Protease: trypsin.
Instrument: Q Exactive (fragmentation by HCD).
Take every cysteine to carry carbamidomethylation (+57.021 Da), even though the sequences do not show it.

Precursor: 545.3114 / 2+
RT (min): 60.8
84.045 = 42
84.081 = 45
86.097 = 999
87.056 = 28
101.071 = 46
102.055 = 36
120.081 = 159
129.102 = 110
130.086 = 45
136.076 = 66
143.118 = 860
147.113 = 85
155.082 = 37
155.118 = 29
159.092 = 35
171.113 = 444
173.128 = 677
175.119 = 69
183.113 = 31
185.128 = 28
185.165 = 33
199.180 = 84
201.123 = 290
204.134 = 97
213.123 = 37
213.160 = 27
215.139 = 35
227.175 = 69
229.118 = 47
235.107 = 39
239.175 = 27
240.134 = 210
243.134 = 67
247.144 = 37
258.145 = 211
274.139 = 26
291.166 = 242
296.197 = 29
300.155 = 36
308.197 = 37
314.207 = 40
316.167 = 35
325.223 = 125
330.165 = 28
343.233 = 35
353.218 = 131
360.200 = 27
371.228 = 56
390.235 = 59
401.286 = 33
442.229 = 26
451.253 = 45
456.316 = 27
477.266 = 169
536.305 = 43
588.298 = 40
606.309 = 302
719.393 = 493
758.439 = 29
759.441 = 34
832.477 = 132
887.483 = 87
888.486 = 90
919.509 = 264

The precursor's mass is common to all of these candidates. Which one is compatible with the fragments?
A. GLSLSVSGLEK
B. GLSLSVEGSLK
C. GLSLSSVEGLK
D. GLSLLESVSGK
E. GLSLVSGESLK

Answer: D, GLSLLESVSGK.

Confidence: 99%
Interpreted peaks: 147.113 y1; 204.134 y2; 291.166 y3; 390.235 y4; 477.266 y5; 606.309 y6; 719.393 y7; 360.200 y7(2+); 832.477 y8; 919.509 y9; 171.113 b2; 258.145 b3; 371.228 b4; 129.102 y1-18; 130.086 y1-17; 274.139 y3-17; 588.298 y6-18; 451.253 y9-18(2+); 240.134 b3-18; 353.218 b4-18; 143.118 a2; 343.233 a4; 536.305 parent-18(2+); 173.128 int. LS-28; 183.113 int. LS-18; 199.180 int. LL-28; 201.123 int. LS; 215.139 int. LE-28; 227.175 int. LL; 243.134 int. LE; 296.197 int. LSL-18; 314.207 int. LSL; 330.165 int. LES; 84.045 immonium E-18; 84.081 immonium K-17; 86.097 immonium L/I; 102.055 immonium E